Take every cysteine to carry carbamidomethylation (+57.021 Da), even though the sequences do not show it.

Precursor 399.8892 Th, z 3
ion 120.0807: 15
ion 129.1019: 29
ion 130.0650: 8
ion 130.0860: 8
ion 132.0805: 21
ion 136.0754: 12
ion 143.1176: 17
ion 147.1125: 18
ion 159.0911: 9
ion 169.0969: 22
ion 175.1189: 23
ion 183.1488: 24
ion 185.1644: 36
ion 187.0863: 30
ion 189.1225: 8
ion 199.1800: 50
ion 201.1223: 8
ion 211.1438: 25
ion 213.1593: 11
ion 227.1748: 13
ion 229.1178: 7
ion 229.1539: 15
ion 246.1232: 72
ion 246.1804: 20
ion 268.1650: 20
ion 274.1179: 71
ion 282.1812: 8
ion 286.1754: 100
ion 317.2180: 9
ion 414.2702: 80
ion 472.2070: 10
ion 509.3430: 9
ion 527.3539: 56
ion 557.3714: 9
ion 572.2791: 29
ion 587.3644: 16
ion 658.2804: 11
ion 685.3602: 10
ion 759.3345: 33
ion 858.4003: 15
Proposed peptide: IIIVTWCHR
Confidence in the match: 0.99
Modified residues: only the fixed ones | Error: -2.6 ppm | Residues the ladder does not order: C7-H8
Fragment matches:
mz,ion
159.09,imm W
175.12,y1+
199.18,a2+
227.17,b2+
472.21,y3+
658.28,y4+
759.33,y5+
858.40,y6+

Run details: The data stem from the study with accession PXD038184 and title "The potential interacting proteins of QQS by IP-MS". The biological source of the sample is Arabidopsis thaliana. The study looks for proteins that interact with QQS during Arabidopsis pollen development. Anther proteins from wild type and from plants overexpressing tagged QQS (35S:QQS-Flag or 35S:QQS-GFP) at flower stages 12-15 were immunoprecipitated with anti-Flag or GFP-Trap beads and analysed by mass spectrometry. Sample details: material: anthers; time: flower stage 12-15; extract: immunoprecipitate. Proteins were proteolysed with trypsin. Fragmentation by HCD; spectra measured on LTQ.